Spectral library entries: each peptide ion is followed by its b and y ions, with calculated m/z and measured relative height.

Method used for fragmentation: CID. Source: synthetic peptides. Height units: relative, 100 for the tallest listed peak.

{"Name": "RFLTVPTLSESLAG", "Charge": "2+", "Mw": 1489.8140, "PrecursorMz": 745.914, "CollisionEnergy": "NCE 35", "mass_to_charge": [617.377, 874.452, 708.398, 928.561, 616.338, 672.880, 563.267, 714.430, 1231.668, 572.822, 676.351, 417.261, 518.309, 1015.594, 1144.636, 815.477, 973.520, 508.300, 1074.568, 464.784, 476.235, 777.399, 1344.752], "RelativeIntensity": [100, 73, 45, 22, 19, 15, 12, 8, 8, 7, 7, 5, 5, 5, 5, 4, 4, 3, 3, 1, 1, 1, 1], "assignment": ["b5+", "y9+", "b13++", "b8+", "b11++", "b12++", "y6+", "b6+", "b11+", "b10++", "y7+", "b3+", "b4+", "b9+", "b10+", "b7+", "y10+", "b9++", "y11+", "b8++", "y5+", "y8+", "b12+"]}

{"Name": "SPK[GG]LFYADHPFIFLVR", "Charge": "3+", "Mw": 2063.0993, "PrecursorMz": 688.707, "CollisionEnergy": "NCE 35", "mass_to_charge": [819.446, 762.904, 891.545, 446.276, 647.424, 427.230, 587.288, 540.314, 940.515, 534.340, 514.806, 794.492, 1036.510, 607.838, 1173.569, 850.446, 989.041, 945.501, 572.319, 635.814, 1028.604, 765.891, 895.967, 921.483, 709.349, 324.216, 387.271, 425.727, 839.425, 461.245, 518.759, 1143.631, 1214.668], "RelativeIntensity": [100, 92, 76, 36, 28, 27, 20, 19, 18, 14, 12, 12, 10, 9, 9, 7, 7, 6, 5, 5, 5, 4, 4, 4, 3, 2, 2, 2, 2, 1, 1, 1, 1], "assignment": ["y13++", "y12++", "y7+", "y7++", "y5+", "b3+", "b9++", "b4+", "y14++", "y4+", "y8++", "y6+", "b8+", "y10++", "b9+", "b6+", "y15++", "b15++", "y9++", "b10++", "y8+", "b12++", "b14++", "b7+", "b11++", "y5++", "y3+", "b6++", "b13++", "b7++", "b8++", "y9+", "y10+"]}

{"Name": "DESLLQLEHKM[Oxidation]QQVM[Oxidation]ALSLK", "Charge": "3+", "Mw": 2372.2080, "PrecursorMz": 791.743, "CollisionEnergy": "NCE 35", "mass_to_charge": [965.018, 1065.521, 908.476, 723.384, 844.447, 654.854, 1033.571, 678.385, 905.512, 1014.000, 1021.560, 332.109, 347.229, 445.193, 558.277, 686.336, 734.859, 777.454, 848.422, 957.458, 1057.516, 1114.058, 1193.616, 245.077, 531.350, 670.829, 799.420, 928.462], "RelativeIntensity": [100, 82, 71, 53, 41, 35, 29, 18, 18, 18, 18, 12, 12, 12, 12, 12, 12, 12, 12, 12, 12, 12, 12, 6, 6, 6, 6, 6], "assignment": ["y16++", "b9+", "y15++", "y12++", "y14++", "y11++", "y9+", "y6+", "y8+", "b17++", "y17++", "b3+", "y3+", "b4+", "b5+", "b6+", "b12++", "y7+", "b14++", "b16++", "b18++", "b19++", "b10+", "b2+", "y5+", "b11++", "b7+", "b8+"]}

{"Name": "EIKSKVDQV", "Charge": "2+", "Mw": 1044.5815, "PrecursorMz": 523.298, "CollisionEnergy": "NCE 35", "mass_to_charge": [458.777, 464.759, 675.367, 402.235, 803.462, 800.451, 246.145, 460.240, 588.335, 685.424, 343.216, 361.172, 243.134, 586.356, 371.229, 229.634], "RelativeIntensity": [100, 40, 36, 35, 23, 20, 18, 6, 5, 5, 4, 4, 3, 3, 2, 1], "assignment": ["y8++", "b8++", "y6+", "y7++", "y7+", "b7+", "y2+", "y4+", "y5+", "b6+", "b6++", "y3+", "b2+", "b5+", "b3+", "b4++"]}

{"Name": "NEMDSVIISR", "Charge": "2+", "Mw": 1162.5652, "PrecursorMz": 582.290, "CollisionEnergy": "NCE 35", "mass_to_charge": [920.487, 789.345, 375.133, 488.319, 244.093, 262.151, 674.420, 902.429, 676.261, 490.160, 525.268, 989.461, 175.119, 460.747], "RelativeIntensity": [100, 72, 57, 48, 32, 23, 19, 17, 16, 13, 4, 4, 2, 2], "assignment": ["y8+", "b7+", "b3+", "y4+", "b2+", "y2+", "y6+", "b8+", "b6+", "b4+", "y9++", "b9+", "y1+", "y8++"]}

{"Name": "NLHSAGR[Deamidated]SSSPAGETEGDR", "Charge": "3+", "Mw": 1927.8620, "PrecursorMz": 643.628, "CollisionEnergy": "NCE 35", "mass_to_charge": [466.209, 931.412, 763.322, 998.465, 509.725, 583.781, 499.736, 577.258, 596.757, 676.813, 412.704, 834.359, 706.300, 911.433, 1018.444, 347.167, 553.241, 791.858, 824.401, 476.210, 727.337, 737.369, 782.845, 612.292, 456.220, 369.188, 851.375, 1105.476, 382.164, 452.225, 523.262, 548.263, 580.284, 703.811, 739.329, 877.882, 1192.508, 417.683, 820.369], "RelativeIntensity": [100, 77, 35, 31, 24, 22, 19, 17, 12, 12, 11, 10, 9, 9, 9, 8, 8, 8, 8, 7, 7, 7, 6, 5, 4, 3, 3, 3, 2, 2, 2, 2, 2, 2, 2, 2, 2, 1, 1], "assignment": ["y9++", "y9+", "y7+", "b10+", "y10++", "b12++", "b10++", "y5+", "y12++", "b14++", "b8++", "y8+", "y6+", "b9+", "y10+", "y3+", "y11++", "b16++", "b8+", "y4+", "b15++", "b7+", "y16++", "b13++", "b9++", "b7++", "y17++", "y11+", "y7++", "b4+", "b5+", "b11++", "b6+", "y14++", "y15++", "b18++", "y12+", "y8++", "b17++"]}

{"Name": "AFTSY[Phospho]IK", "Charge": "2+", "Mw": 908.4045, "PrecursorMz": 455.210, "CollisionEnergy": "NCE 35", "mass_to_charge": [691.306, 219.113, 590.259, 320.160, 346.157, 503.227, 419.691, 260.197, 407.193, 650.222, 763.306], "RelativeIntensity": [100, 29, 20, 11, 6, 4, 3, 2, 1, 1, 1], "assignment": ["y5+", "b2+", "y4+", "b3+", "y5++", "y3+", "y6++", "y2+", "b4+", "b5+", "b6+"]}

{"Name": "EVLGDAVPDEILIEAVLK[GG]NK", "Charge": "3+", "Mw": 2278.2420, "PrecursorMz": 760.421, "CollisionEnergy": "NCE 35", "mass_to_charge": [798.454, 969.531, 847.988, 941.020, 1026.073, 883.507, 684.356, 503.294, 616.378, 715.446, 915.526, 786.483, 1028.610, 229.118, 342.202, 514.251, 585.288, 261.156, 692.414, 1141.694, 1595.900, 358.227, 399.224, 1010.054, 1251.647, 458.267, 571.351, 627.893, 1075.607, 1138.563, 1254.778], "RelativeIntensity": [100, 45, 40, 39, 39, 38, 34, 14, 11, 8, 7, 6, 5, 4, 4, 4, 4, 3, 3, 3, 3, 2, 2, 2, 2, 1, 1, 1, 1, 1, 1], "assignment": ["y13++", "y17++", "y14++", "y16++", "y18++", "y15++", "b7+", "y3+", "y4+", "y5+", "y7+", "y6+", "y8+", "b2+", "b3+", "b5+", "b6+", "y2+", "y11++", "y9+", "y13+", "y5++", "b4+", "b18++", "b12+", "y7++", "y9++", "y10++", "y19++", "b11+", "y10+"]}

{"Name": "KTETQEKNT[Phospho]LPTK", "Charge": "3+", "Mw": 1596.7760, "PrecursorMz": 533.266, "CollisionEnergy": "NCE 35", "mass_to_charge": [735.348, 345.213, 458.297, 726.343, 627.292, 569.779, 620.303, 717.341, 675.819, 684.824, 753.354, 441.228, 480.243, 505.750, 588.299, 359.193, 460.240, 230.150, 570.750, 248.160, 639.311, 845.436, 377.181, 423.222, 881.449, 294.653, 1010.492, 320.159], "RelativeIntensity": [100, 69, 55, 31, 28, 27, 22, 21, 19, 17, 15, 12, 11, 9, 8, 7, 7, 6, 6, 5, 5, 5, 4, 4, 4, 2, 2, 1], "assignment": ["y12++", "y3+", "y4+", "b12++", "b10++", "y9++", "y10++", "b6+", "b11++", "y11++", "y6+", "y7++", "b8++", "y8++", "b5+", "b3+", "b4+", "b2+", "b9++", "y2+", "y5+", "b7+", "y6++", "b7++", "y7+", "b5++", "y8+", "y5++"]}

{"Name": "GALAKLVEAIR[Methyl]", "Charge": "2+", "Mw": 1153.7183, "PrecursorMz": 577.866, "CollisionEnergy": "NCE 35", "mass_to_charge": [714.451, 601.367, 549.356, 513.837, 554.366, 842.546, 502.298, 457.295, 242.150, 373.256, 313.187, 421.777, 653.434, 189.135, 913.583, 782.477, 441.282, 966.598, 302.219, 483.803, 853.514, 301.187, 427.261, 1026.667, 327.221, 357.729], "RelativeIntensity": [100, 66, 54, 38, 37, 37, 32, 27, 24, 23, 18, 17, 16, 13, 13, 12, 10, 9, 7, 6, 6, 2, 2, 2, 1, 1], "assignment": ["y6+", "y5+", "y10++", "y9++", "b6+", "y7+", "y4+", "y8++", "b3+", "y3+", "b4+", "y7++", "b7+", "y1+", "y8+", "b8+", "b5+", "b10+", "y2+", "b10++", "b9+", "y5++", "b9++", "y9+", "b7++", "y6++"]}

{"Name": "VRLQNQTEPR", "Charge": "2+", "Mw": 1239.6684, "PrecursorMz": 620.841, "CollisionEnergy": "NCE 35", "mass_to_charge": [969.511, 272.172, 611.362, 985.506, 571.307, 744.363, 840.469, 502.262, 872.422, 256.177, 739.421, 175.119, 630.321, 1066.564, 401.214, 420.738, 436.715, 493.257, 497.319], "RelativeIntensity": [100, 60, 55, 14, 6, 6, 5, 4, 4, 3, 3, 2, 2, 2, 1, 1, 1, 1, 1], "assignment": ["b8+", "y2+", "b5+", "y8+", "y9++", "y6+", "b7+", "y4+", "y7+", "b2+", "b6+", "y1+", "y5+", "b9+", "y3+", "b7++", "y7++", "y8++", "b4+"]}